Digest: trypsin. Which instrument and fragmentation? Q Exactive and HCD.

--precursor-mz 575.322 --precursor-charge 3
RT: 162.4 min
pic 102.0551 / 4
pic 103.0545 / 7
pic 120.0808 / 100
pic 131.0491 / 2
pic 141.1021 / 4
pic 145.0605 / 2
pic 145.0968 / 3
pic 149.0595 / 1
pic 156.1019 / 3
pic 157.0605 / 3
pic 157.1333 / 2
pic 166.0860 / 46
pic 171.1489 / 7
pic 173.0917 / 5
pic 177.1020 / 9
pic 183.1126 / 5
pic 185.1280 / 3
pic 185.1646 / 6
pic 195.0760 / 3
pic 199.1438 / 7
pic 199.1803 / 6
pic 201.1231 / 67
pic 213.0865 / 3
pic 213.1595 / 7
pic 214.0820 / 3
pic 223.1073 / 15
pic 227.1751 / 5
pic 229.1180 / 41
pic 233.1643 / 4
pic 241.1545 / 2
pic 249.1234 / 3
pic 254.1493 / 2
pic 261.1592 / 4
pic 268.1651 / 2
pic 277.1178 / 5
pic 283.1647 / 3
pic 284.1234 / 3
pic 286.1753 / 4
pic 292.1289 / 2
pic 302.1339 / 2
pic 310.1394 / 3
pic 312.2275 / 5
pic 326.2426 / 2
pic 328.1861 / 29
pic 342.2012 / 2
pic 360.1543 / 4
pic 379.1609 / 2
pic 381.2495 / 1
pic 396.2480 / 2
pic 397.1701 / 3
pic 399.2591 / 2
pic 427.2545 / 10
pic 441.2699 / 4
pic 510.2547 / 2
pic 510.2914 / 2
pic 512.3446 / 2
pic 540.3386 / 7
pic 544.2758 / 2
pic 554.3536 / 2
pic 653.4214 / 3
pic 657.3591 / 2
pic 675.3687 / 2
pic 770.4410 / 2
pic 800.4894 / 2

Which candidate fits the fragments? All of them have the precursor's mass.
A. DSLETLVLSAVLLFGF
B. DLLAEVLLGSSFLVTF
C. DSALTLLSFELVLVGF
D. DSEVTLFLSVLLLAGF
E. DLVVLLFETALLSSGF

Answer: E
In terms of matched b and y ions, the counts are 2 for A, 3 for B, 2 for C, 2 for D and 11 for E.

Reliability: high, 99%
Peak identities: 102.0551 imm(E), 120.0808 imm(F), 145.0605 internal SG, 145.0968 internal TA-CO, 157.1333 internal AL-CO, 166.0860 y1, 171.1489 internal VV-CO, 173.0917 internal TA, 185.1280 internal AL, 185.1646 internal LV-CO, 199.1438 internal VV, 199.1803 internal LL-CO, 201.1231 a2, 213.1595 internal LV, 223.1073 y2, 227.1751 internal LL, 229.1180 b2, 233.1643 internal LF-CO, 249.1234 internal FE-CO, 261.1592 internal LF, 268.1651 internal TAL-H2O, 277.1178 internal FE, 284.1234 internal ETA-H2O, 286.1753 internal TAL, 292.1289 y3-H2O, 302.1339 internal ETA, 310.1394 y3, 312.2275 internal LVV, 326.2426 internal VLL, 328.1861 b3, 379.1609 y4-H2O, 397.1701 y4, 399.2591 a4, 427.2545 b4, 510.2547 y5, 512.3446 a5, 540.3386 b5, 653.4214 b6, 800.4894 b7